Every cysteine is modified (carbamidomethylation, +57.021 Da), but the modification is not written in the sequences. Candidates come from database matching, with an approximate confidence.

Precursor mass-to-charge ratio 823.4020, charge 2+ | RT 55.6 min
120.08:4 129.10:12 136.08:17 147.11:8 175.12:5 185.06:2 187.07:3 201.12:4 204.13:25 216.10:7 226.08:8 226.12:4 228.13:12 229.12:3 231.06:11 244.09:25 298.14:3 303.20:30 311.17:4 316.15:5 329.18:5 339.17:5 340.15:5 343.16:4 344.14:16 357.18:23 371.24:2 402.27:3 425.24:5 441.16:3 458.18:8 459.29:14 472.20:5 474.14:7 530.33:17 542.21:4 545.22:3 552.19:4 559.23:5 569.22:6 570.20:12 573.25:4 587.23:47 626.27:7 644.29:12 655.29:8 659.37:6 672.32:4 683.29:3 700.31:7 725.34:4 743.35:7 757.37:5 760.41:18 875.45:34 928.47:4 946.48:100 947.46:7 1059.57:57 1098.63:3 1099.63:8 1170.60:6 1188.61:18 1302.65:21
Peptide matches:
1. DDINEIADTEAGVVGK: firm
PTMs: none
Precursor error: +3.1 ppm
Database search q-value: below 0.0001
Protein match: Altered inheritance of mitochondria protein 24, mitochondrial (SMACR_07712, A0A8S9A190)
Precursor neutral mass: 1644.789 Da
Stretches of unproven order: none
Assigned peaks: 147.11: y1 +K | 204.13: y2 +G | 303.20: y3 +V | 402.27: y4 +V | 459.29: y5 +G | 530.33: y6 +A | 659.37: y7 +E | 760.41: y8 +T | 875.45: y9 +D | 946.48: y10 +A | 1059.57: y11 +I | 1188.61: y12 +E | 1302.65: y13 +N | 231.06: b2 +DD | 344.14: b3 +I | 458.18: b4 +N | 587.23: b5 +E | 700.31: b6 +I | 129.10: y1-H2O | 928.47: y10-H2O | 1170.60: y12-H2O | 757.37: y15-NH3++ | 441.16: b4-NH3 | 569.22: b5-H2O | 570.20: b5-NH3 | 683.29: b6-NH3 | 316.15: a3 | 559.23: a5 | 672.32: a6 | 187.07: int AD | 201.12: int DI-CO | 216.10: int NE-CO | 226.08: int NE-H2O | 228.13: int IN | 229.12: int DI | 244.09: int NE | 339.17: int INE-H2O | 343.16: int DIN | 357.18: int INE | 472.20: int DINE

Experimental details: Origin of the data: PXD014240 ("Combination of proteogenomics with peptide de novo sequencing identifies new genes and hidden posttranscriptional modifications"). Sample species: Sordaria macrospora. Conditions of this sample: strain: R19027 (wild type); genotype: wild type; genome: PRJNA391581; material: mycelium; time: 7 days; medium: BMM liquid medium; method: trypsin digestion, pH 8. Protease: trypsin.